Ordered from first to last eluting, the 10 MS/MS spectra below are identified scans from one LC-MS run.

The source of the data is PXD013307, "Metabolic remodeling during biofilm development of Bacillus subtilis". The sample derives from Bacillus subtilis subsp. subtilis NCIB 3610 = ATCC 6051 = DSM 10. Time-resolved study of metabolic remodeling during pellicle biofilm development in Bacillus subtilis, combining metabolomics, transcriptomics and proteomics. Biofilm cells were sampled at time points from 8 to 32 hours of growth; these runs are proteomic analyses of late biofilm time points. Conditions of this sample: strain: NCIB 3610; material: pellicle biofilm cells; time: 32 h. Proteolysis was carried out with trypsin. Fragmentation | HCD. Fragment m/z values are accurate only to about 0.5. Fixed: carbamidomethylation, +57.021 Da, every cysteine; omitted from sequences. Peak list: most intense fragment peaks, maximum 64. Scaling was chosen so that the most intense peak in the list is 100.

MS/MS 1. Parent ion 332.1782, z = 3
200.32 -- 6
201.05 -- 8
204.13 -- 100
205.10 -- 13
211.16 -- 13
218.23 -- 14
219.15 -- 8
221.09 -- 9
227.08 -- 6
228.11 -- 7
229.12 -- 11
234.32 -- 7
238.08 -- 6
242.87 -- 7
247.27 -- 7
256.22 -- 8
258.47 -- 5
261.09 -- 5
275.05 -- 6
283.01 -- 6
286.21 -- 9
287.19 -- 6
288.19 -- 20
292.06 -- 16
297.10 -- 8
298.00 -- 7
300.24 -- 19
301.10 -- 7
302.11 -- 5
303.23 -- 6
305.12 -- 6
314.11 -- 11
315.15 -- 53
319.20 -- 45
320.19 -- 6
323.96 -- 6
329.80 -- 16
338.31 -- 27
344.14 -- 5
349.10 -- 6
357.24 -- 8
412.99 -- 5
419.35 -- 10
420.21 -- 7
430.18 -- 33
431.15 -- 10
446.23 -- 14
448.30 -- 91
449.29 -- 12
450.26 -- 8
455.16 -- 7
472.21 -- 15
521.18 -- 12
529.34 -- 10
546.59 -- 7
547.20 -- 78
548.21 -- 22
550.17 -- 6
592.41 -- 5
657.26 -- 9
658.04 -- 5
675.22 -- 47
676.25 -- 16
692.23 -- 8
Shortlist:
- VGYKVEDGK, probability 99%
Chemical formula: C44H71N11O15
Protein: Large ribosomal subunit protein uL24 (rplX, P0CI78)
Species: Bacillus subtilis
Measured neutral mass: 993.513 Da
Annotation: y2 204.13; a3 292.06; y3 319.20; y6^2+ 338.31; y5 or b5 547.20; y6 675.22

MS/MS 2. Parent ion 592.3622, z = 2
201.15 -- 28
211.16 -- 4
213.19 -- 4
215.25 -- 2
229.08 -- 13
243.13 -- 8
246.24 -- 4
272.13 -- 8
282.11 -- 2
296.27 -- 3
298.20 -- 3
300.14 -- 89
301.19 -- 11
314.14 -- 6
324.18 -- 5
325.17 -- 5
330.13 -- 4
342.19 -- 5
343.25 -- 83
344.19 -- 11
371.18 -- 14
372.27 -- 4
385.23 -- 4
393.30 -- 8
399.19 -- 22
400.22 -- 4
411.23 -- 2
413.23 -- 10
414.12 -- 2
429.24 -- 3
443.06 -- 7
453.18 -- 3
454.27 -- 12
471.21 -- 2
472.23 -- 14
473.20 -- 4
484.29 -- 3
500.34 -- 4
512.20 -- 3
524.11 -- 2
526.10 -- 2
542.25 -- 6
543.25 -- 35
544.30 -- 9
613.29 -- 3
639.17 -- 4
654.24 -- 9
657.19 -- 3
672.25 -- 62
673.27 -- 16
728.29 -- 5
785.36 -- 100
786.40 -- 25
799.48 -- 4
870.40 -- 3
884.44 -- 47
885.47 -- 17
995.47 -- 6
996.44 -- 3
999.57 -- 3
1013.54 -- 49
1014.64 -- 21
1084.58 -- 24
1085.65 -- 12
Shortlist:
- AIEAAAIAGIKR, probability 90%
Chemical formula: C52H94N16O15
Protein: Uncharacterized sugar epimerase YhfK (yhfK, O07609)
Species: Bacillus subtilis
Measured neutral mass: 1182.710 Da
Annotation: b3-18 296.27; b3 314.14; b4 385.23; y3-17 399.19; y10^2+ 500.34; y8 799.48; y9 870.40; y10 999.57

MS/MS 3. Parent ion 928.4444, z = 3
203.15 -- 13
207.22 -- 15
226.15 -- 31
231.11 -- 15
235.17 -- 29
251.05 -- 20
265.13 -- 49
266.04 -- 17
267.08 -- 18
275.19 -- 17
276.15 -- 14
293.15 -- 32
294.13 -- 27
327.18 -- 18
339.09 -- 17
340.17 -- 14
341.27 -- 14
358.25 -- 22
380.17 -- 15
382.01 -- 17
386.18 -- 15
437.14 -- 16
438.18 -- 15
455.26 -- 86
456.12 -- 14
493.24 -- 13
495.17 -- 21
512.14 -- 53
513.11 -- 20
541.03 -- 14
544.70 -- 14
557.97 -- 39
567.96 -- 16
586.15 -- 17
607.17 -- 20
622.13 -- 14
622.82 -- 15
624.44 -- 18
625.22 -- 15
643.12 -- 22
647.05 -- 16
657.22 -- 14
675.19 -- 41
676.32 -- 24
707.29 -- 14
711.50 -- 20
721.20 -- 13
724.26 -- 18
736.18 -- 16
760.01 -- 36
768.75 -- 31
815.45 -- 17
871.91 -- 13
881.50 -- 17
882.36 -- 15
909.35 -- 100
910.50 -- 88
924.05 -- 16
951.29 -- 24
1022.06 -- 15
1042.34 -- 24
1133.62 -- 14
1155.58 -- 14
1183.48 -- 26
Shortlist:
- EYVGHGVGQDLHEDPQIPHYGPPNK, probability 99%
Chemical formula: C124H179N35O39
Protein: Methionine aminopeptidase 1 (map, P19994)
Species: Bacillus subtilis
Measured neutral mass: 2782.311 Da
Annotation: a2 265.13; b2 293.15; y3 358.25; y4-18 437.14; y4 455.26; y4 M+1 456.12; y5-17 495.17; y5 512.14; y5 M+1 513.11; b5 586.15; y11^2+ 624.44; b6 643.12; b12^2+ 647.05; y6-18 657.22; y6 675.19; y6 M+1 676.32; b13^2+ 711.50; b7-18 724.26; b14-18^2+ 760.01; b14^2+ 768.75; b16^2+ 881.50; y8 909.35; b10 1042.34; b11 1155.58

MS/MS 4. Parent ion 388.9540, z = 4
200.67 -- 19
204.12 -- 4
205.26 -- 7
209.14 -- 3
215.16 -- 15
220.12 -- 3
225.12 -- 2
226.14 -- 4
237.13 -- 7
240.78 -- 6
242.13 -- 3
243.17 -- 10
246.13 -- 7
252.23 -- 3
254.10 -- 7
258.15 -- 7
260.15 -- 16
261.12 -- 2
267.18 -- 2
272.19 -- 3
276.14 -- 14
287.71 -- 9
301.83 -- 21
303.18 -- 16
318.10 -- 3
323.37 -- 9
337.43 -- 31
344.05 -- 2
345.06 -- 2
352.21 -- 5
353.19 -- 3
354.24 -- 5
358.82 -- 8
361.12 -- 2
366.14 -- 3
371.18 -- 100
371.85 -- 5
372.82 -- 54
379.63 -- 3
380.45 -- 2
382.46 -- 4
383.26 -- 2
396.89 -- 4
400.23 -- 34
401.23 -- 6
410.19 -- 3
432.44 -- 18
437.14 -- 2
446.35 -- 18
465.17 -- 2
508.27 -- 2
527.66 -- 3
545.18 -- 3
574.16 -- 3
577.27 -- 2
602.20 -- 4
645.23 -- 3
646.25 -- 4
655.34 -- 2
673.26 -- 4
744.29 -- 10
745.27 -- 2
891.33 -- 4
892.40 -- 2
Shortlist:
- VHDLHAAFFDPGVK, probability 99%
Chemical formula: C73H105N19O19
Protein: Putative carboxypeptidase YocD (yocD, O35046)
Species: Bacillus subtilis
Measured neutral mass: 1551.787 Da
Annotation: y4^2+ 200.67; a2 209.14; b2 237.13; y2 246.13; b5^2+ 301.83; y3 303.18; b6^2+ 337.43; b3 352.21; b7^2+ 372.82; y4 400.23; y4 M+1 401.23; b8^2+ 446.35; b4 465.17; b10^2+ 577.27; b5 602.20; b6-18 655.34; b6 673.26; b7 744.29; b7 M+1 745.27

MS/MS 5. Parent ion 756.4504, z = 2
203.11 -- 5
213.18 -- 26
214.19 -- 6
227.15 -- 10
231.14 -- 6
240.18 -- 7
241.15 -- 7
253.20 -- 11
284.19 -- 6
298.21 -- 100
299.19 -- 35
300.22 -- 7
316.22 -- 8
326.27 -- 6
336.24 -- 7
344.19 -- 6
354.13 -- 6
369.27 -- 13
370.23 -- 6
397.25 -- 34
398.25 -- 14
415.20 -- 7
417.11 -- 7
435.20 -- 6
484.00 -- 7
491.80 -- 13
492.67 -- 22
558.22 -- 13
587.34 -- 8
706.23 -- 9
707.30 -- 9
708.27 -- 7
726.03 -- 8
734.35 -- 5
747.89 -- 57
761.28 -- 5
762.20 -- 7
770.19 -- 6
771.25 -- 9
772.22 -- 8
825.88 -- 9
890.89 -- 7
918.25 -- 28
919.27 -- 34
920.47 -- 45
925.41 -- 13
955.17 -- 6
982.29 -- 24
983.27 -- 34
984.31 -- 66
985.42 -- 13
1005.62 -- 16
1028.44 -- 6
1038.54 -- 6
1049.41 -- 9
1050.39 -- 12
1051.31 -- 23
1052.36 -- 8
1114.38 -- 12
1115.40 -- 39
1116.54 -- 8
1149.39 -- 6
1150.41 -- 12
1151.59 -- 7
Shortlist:
- RTLLGASPELLVSR, probability 90%
Chemical formula: C66H118N20O20
Protein: Isochorismate synthase DhbC (dhbC, P45744)
Species: Bacillus subtilis
Measured neutral mass: 1510.886 Da
Annotation: b2-18 240.18; b2-17 241.15; y3-17 344.19; b3-17 354.13; y5 587.34; b9 925.41; y10 1028.44; b10 1038.54

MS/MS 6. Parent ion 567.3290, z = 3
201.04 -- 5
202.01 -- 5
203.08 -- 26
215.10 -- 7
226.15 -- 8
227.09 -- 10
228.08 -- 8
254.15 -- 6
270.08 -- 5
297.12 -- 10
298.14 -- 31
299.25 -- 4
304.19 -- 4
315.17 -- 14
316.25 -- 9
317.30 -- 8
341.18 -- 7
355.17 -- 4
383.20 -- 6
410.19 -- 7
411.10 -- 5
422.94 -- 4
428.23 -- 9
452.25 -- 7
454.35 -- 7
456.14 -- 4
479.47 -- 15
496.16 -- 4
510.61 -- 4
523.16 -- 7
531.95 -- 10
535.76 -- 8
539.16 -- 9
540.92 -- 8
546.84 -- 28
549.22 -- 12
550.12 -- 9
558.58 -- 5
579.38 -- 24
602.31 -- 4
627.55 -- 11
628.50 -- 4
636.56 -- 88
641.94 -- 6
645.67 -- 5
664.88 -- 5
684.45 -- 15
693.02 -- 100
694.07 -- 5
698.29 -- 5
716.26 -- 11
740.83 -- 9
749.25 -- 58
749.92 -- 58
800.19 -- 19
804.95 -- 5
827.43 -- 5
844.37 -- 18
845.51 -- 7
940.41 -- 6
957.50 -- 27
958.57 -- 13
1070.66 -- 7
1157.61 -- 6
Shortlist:
- TTLLNSILQNREGLK, probability 99%
Chemical formula: C73H130N22O24
Protein: Zinc chaperone YciC (yciC, P94400)
Species: Bacillus subtilis
Measured neutral mass: 1698.965 Da
Annotation: b2 203.08; b3-18 298.14; y7^2+ 422.94; y4-18 428.23; y8^2+ 479.47; y9^2+ 535.76; b10-18^2+ 540.92; y10^2+ 579.38; y5 602.31; y11-18^2+ or b11^2+ 627.55; y11^2+ 636.56; y12^2+ 693.02; y6-18 698.29; y6 716.26; y13^2+ 749.92; y14^2+ 800.19; y7-17 827.43; y7 844.37; y7 M+1 845.51; y8 957.50; y8 M+1 958.57; y9 1070.66; y10 1157.61

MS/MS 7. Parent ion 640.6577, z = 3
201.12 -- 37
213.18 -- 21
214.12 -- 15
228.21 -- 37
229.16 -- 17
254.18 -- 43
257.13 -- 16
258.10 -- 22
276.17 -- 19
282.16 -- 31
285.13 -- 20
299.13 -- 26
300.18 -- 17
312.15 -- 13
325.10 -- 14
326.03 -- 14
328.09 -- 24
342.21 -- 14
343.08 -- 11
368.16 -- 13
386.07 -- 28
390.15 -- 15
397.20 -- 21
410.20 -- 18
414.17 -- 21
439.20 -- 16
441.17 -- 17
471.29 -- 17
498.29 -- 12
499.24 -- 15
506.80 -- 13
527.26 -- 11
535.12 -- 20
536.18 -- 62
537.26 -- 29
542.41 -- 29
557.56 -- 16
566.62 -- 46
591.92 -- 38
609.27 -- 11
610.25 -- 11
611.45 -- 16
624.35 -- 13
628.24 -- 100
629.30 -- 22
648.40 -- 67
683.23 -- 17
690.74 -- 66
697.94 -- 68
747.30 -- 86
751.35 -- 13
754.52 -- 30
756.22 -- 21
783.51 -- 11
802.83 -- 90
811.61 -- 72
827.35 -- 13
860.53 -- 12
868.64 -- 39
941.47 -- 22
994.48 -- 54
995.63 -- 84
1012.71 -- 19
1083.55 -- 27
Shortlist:
- EAVQITFHPDVFPYEK, probability 99%
Chemical formula: C91H130N20O26
Protein: Peptide methionine sulfoxide reductase MsrA (msrA, P54154)
Species: Bacillus subtilis
Measured neutral mass: 1918.951 Da
Annotation: b2 201.12; y2-18 258.10; y2 276.17; b3-18 282.16; b4-18 410.20; y3 439.20; y4 536.18; y4 M+1 537.26; y9^2+ 566.62; b6-18 624.35; y5 683.23; y11^2+ 690.74; y12^2+ 747.30; y14^2+ 860.53; y8 994.48

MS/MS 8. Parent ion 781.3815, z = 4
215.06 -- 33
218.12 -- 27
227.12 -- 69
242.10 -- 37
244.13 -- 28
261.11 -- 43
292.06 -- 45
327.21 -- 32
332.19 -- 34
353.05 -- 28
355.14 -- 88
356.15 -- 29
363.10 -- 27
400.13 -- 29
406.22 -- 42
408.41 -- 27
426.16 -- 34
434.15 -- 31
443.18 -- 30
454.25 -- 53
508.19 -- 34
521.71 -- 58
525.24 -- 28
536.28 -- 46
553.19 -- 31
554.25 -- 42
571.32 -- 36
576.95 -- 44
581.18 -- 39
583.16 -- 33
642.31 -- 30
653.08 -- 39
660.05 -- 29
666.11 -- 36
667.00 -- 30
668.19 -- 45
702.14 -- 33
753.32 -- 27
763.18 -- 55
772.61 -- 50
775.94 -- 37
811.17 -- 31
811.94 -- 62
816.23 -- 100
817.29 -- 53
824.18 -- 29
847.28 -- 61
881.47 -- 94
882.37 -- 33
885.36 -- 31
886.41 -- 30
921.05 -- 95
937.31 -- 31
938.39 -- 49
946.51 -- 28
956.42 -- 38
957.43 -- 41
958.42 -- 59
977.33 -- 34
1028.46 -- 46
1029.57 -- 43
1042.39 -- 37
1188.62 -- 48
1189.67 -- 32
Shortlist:
- KEGQTGTNPEQLFAAGYAACFGGALEHVAK, probability 99%
Chemical formula: C137H208N38O44S
Protein: Organic hydroperoxide resistance protein OhrB (ohrB, P80242)
Species: Bacillus subtilis
Measured neutral mass: 3121.497 Da
Annotation: y2 218.12; b4 443.18; y4 454.25; b10^2+ 521.71; y5 583.16; b12^2+ 642.31; y15^2+ 775.94; b8 816.23; b8 M+1 817.29; y8 824.18; y17^2+ 847.28; y9 881.47; y9 M+1 882.37; y19^2+ 977.33; y10 1028.46; b10 1042.39; y11 1188.62; y11 M+1 1189.67

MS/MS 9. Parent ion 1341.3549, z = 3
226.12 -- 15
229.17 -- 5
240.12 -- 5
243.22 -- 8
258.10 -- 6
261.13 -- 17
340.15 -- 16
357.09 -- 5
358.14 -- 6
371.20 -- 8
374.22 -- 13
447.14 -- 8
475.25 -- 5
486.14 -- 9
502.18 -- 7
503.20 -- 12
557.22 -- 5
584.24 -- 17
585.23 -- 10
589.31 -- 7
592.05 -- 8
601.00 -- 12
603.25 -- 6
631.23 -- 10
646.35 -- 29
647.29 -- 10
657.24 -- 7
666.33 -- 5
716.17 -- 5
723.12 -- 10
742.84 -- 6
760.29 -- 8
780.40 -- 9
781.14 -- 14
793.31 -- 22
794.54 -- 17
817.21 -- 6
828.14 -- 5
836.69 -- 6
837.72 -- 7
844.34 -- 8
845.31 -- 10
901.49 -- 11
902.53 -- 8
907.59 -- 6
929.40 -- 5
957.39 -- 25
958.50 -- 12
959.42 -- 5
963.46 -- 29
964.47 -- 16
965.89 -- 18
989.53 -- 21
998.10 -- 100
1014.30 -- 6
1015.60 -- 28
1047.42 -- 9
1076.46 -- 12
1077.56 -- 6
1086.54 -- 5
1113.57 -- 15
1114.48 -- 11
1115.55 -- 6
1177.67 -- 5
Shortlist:
- GQIERPYIGVSMLDLEQVPQNYQEGTLGLFGSQLNK, probability 99%
Chemical formula: C178H281N47O57S
Protein: Serine protease Do-like HtrA (htrA, O34358)
Species: Bacillus subtilis
Measured neutral mass: 4021.043 Da
Annotation: y2 261.13; y3-17 357.09; y3 374.22; y4 502.18; b10^2+ 557.22; b5 584.24; y5 589.31; b11^2+ 601.00; y6 646.35; y6 M+1 647.29; b12^2+ 666.33; b13^2+ 723.12; b14^2+ 780.40; y7 793.31; b7 844.34; b16^2+ 901.49; b8 957.39; b8 M+1 958.50; y9 963.46; y9 M+1 964.47; b17^2+ 965.89; y19^2+ 1047.42; y10 1076.46; y10 M+1 1077.56; b10 1113.57; b10 M+1 1114.48; y11 1177.67

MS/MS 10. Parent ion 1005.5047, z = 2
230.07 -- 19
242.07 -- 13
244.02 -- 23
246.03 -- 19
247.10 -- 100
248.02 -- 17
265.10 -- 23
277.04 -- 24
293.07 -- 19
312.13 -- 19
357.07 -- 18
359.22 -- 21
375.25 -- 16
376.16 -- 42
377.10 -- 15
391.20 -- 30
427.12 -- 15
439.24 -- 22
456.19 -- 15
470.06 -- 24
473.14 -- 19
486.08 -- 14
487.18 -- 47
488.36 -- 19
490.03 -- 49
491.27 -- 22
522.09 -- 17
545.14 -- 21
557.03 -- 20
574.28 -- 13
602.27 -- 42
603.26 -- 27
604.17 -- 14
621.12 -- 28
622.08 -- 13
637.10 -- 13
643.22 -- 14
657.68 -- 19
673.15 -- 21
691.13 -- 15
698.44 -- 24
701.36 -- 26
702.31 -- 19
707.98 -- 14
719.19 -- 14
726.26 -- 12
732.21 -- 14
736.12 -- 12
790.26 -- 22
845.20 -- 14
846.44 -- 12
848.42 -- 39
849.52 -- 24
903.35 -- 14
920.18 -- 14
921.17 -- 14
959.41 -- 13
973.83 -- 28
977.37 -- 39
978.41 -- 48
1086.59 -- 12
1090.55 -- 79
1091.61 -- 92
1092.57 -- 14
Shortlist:
- VM(+15.99)ENMDAIIEFVDQLVK, probability 99%
Chemical formula: C88H144N20O29S2
Protein: Cysteine--tRNA ligase (cysS, Q06752)
Species: Bacillus subtilis
Measured neutral mass: 2008.995 Da
Annotation: y2 246.03; b2 247.10; y3 359.22; b3 376.16; b3 M+1 377.10; b4-17 473.14; y4 487.18; y4 M+1 488.36; b4 490.03; y5 602.27; b5 621.12; b5 M+1 622.08; y6 701.36; b6-17 719.19; b6 736.12; b7-17 790.26; y7 848.42; y7 M+1 849.52; b8-17 903.35; b8 920.18; y8-18 959.41; y8 977.37; y9 1090.55